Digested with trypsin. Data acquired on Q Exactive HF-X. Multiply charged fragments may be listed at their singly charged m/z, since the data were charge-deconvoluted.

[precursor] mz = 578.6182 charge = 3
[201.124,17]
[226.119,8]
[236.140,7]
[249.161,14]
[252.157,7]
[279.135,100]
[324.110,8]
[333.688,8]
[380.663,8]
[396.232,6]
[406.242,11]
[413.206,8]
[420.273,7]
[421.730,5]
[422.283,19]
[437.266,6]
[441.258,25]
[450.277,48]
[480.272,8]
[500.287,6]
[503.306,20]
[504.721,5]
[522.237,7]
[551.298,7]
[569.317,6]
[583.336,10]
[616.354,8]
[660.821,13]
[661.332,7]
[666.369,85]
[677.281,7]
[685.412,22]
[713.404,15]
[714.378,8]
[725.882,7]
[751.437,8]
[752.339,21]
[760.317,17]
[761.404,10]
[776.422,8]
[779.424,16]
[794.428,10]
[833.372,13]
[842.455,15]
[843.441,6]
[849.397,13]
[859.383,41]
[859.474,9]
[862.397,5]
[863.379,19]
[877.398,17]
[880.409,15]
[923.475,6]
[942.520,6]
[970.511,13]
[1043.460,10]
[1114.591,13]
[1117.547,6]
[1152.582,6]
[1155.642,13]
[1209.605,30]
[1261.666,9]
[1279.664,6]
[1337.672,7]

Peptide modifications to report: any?
Yes, report a heavy SILAC label on R1, phosphorylation on S6 and a heavy SILAC label on R14.

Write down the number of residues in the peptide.
14 amino acid residues.

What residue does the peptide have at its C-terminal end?
R, arginine.

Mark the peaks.
mz,ion
441.258,y3
569.317,y4
666.369,y5
333.688,y5^2
794.428,y6
923.475,y7
450.277,b4
616.354,b6-H3PO4
713.404,b7-H3PO4
842.455,b8-H3PO4
421.730,b8-H3PO4^2
970.511,b9-H3PO4
422.283,a4

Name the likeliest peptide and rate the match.
1) R(+6)TSVPS(ph)PEQPQPYR(+6), very strong, 99%